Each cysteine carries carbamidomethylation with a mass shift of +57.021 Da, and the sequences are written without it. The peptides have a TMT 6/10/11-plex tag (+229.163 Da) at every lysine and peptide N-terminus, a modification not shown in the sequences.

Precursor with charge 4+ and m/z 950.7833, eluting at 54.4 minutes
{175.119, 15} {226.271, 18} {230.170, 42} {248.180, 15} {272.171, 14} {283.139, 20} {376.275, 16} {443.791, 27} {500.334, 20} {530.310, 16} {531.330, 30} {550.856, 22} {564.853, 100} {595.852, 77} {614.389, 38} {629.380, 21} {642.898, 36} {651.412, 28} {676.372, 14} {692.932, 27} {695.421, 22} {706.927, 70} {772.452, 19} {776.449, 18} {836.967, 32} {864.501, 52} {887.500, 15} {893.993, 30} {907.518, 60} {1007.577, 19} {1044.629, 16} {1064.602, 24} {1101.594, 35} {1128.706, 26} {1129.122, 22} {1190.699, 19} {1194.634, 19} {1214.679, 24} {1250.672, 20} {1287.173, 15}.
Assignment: KIGELEVGQMENISPGQIIDEPIRPVNIPR (confidence 99%)
Monoisotopic mass: 3799.1072 Da
Mass error: -0.8 ppm
Explained intensity: 70%
Cleavages seen: 15 of 29
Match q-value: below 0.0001
Protein: Unconventional myosin-Va (MYO5A, Q9Y4I1)
Position in protein: 1439-1468
Organism: Homo sapiens
Order not fixed by the main ion series: K1-E4, I13-S14, P15-D20, P22-R24, P25-I28
Ions assigned: y1 at 175.119, whole tag at 230.170, y2 at 272.171, int. PGQ at 283.139, b4++ at 443.791, b5++ at 500.334, y9++ at 531.330, b6++ at 564.853, y10++ at 595.852, b7++ at 614.389, b8++ at 642.898, y6 at 695.421, b9++ at 706.927, b10++ at 772.452, b11++ at 836.967, b12++ at 893.993, y16++ at 907.518, y18++ at 1007.577, y9-NH3 at 1044.629, y19++ at 1064.602, b6 at 1128.706, y20++ at 1129.122, y10 at 1190.699, y21++ at 1194.634, y23++ at 1287.173

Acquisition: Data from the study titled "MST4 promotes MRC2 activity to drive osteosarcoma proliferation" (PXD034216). The sample analysed here came from Homo sapiens. Experimental condition: strain: SaOS-2; material: osteosarcoma cells; tmt mix: MST4 overexpression and empty vector control, three replicates each. The protease used was trypsin. The spectra come from Orbitrap Fusion, and fragmentation was by HCD.